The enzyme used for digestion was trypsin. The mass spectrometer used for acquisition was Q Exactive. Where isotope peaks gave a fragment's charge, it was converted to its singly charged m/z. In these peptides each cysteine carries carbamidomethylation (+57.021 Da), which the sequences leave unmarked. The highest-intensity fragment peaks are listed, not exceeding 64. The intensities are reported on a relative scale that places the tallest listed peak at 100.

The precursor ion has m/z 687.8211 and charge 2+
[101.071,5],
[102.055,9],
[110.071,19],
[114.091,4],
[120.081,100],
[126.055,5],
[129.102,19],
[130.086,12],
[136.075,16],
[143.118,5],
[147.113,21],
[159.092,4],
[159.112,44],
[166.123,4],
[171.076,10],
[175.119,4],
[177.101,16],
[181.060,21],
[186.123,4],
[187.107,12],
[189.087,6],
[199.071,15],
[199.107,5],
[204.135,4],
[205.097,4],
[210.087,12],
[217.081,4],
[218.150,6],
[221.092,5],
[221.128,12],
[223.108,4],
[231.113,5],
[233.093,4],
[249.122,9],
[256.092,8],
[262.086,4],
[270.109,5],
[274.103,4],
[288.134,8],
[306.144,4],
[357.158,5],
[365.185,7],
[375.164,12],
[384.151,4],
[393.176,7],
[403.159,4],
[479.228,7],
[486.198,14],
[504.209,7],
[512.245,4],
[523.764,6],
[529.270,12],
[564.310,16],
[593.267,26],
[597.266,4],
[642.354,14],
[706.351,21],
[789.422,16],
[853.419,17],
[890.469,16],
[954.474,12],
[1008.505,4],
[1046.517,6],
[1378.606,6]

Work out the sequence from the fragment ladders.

The precursor m/z of 687.8211 at charge 2+ translates to a neutral mass of 1373.628 Da.

Beginning at water plus a proton (19.018), read the y ions from the C-terminus:
y1 147.113: +128.095 = K
y2 218.150: +71.037 = A
y3 365.185: +147.035 = M(+15.99)
y4 479.228: +114.043 = N
y5 593.267: +114.039 = N
y6 706.351: +113.084 = L/I
y7 853.419: +147.068 = F
y8 954.474: +101.055 = T
Intact peptide (MH+) less the final y ion: 420.16 = a stretch that the mass alone does not identify

Reading the b ions from the N-terminus, with a proton (1.007) as the start:
b2 217.081: +216.074 = maybe D + T, or E + S; order not shown
b3 274.103: +57.022 = G

Joining the ladders at b 274.103 and y 954.474: 147.07 = F

What the steps support is <216.074>GFTFLNNM[Oxidation]AK; they leave the rest open. I and L are not distinguished.

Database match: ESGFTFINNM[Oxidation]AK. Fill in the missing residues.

The gap of 216.074 is ES, calculated 216.075.
The peptide's calculated mass is 1373.629 Da.

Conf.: near certain
Assignments: 102.06 a1, 120.08 imm. F, 129.10 y1-H2O, 130.09 y1-NH3, 147.11 y1, 177.10 internal GF-CO, 189.09 a2, 199.07 b2-H2O, 205.10 internal GF, 217.08 b2, 218.15 y2, 221.13 internal FT-CO, 231.11 internal FT-H2O, 249.12 internal FT, 256.09 b3-H2O, 262.09 internal NM[Oxidation], 274.10 b3, 288.13 internal GFT-H2O, 306.14 internal GFT, 365.19 y3, 393.18 internal SGFT, 403.16 b4-H2O, 479.23 y4, 504.21 b5-H2O, 529.27 y5-CH4SO, 593.27 y5, 642.35 y6-CH4SO, 706.35 y6, 789.42 y7-CH4SO, 853.42 y7, 890.47 y8-CH4SO, 954.47 y8